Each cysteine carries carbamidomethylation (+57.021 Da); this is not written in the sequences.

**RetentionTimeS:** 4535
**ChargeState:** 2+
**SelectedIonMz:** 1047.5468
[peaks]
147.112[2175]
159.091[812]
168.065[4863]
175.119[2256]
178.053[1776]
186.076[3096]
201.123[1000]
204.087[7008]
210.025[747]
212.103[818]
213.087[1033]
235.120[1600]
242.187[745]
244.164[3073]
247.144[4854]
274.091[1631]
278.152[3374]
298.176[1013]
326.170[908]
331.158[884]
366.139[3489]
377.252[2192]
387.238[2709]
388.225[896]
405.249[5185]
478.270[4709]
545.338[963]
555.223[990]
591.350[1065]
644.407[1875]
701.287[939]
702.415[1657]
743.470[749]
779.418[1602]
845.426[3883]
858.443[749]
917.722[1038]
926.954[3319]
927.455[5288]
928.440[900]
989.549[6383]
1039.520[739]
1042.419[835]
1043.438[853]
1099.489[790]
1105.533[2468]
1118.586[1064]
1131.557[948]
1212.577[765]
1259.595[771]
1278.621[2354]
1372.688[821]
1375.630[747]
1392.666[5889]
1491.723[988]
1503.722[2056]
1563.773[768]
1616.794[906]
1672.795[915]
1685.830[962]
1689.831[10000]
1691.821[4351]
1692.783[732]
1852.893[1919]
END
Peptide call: KIYPTVNCQ[Deamidated]PLGMISLMK
Match probability: 0.99
Alternatives: -
Mods: deamidation on Q9 | Monoisotopic mass: 2093.0723 Da | Mass error: +3.2 ppm | Matched intensity: 58% | Cleavages seen: 13 of 17 | Protein match: Kininogen-1 (KNG1, P01042) | Taxon: Homo sapiens
Labelled peaks: y1 = 147.11, int. TV = 201.12, b2 = 242.19, y2 = 278.15, int. PTV = 298.18, a3 = 377.25, b3-H2O = 387.24, b3-NH3 = 388.23, b3 = 405.25, y4 = 478.27, y5 = 591.35, int. PTVNCQ[Deamidated] = 701.29, b6 = 702.42, y7 = 779.42, y15²⁺ = 845.43, y16²⁺ = 926.95, y16²⁺ isotope = 927.46, y9 = 989.55, b9 = 1105.53, y10 = 1118.59, y11 = 1278.62, b12 = 1372.69, y12-NH3 = 1375.63, y12 = 1392.67, y13 = 1491.72, b13 = 1503.72, b14 = 1616.79, y15-NH3 = 1672.80, b15-H2O = 1685.83, y15 = 1689.83, y16 = 1852.89

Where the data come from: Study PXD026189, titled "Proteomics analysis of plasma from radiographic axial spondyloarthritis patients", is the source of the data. Organism of origin: Homo sapiens. Proteins were subjected to digestion with trypsin. The experiment used Q Exactive HF as its mass spectrometer.